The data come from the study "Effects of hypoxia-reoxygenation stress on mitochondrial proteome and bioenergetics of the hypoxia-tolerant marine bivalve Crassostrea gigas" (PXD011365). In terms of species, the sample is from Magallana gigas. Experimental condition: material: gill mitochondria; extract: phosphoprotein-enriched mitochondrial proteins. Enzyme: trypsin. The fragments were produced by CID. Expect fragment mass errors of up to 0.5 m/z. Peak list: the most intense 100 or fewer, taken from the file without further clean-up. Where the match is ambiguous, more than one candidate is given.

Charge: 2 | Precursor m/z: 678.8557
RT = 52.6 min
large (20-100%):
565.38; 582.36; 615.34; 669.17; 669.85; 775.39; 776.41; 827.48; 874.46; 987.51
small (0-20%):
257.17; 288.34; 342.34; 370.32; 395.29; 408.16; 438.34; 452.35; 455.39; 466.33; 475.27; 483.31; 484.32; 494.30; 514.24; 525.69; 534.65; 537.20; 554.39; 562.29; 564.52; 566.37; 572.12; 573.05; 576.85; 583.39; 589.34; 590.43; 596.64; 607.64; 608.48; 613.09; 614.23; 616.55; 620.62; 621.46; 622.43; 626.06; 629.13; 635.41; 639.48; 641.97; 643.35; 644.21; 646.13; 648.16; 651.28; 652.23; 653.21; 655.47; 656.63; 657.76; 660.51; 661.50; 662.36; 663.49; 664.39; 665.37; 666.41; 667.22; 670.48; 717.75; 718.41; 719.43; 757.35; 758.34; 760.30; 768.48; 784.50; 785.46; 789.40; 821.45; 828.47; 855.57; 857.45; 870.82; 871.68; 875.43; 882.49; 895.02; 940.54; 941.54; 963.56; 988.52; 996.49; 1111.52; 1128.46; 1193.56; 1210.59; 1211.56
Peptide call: AANILVGENNDVK
Match confidence: 0.90
Runners-up: none
Molecular formula: C57H97N17O21
Cleavages seen: 10 of 12
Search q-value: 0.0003
Measured neutral mass: 1355.697 Da
Annotated peaks:
b(3) 257.17
a(4) 342.34
b(4) 370.32
a(5) 455.39
b(5)-17 466.33
y(4) 475.27
b(5) 483.31
b(5) 13C 484.32
b(6)-17 565.38
b(6)-17 13C 566.37
b(6) 582.36
b(6) 13C 583.39
y(5) 589.34
y(5) 13C 590.43
b(7)-18 621.46
b(7)-17 622.43
b(7) 639.48
p-18^2+ 669.85
y(6) 718.41
y(6) 13C 719.43
y(7)-18 757.35
y(7)-17 758.34
b(8) 768.48
y(7) 775.39
y(7) 13C 776.41
y(8)-17 857.45
y(8) 874.46
y(8) 13C 875.43
b(9) 882.49
y(9) 987.51
y(9) 13C 988.52
b(10) 996.49
b(11) 1111.52
b(12)-17 1193.56
b(12) 1210.59
b(12) 13C 1211.56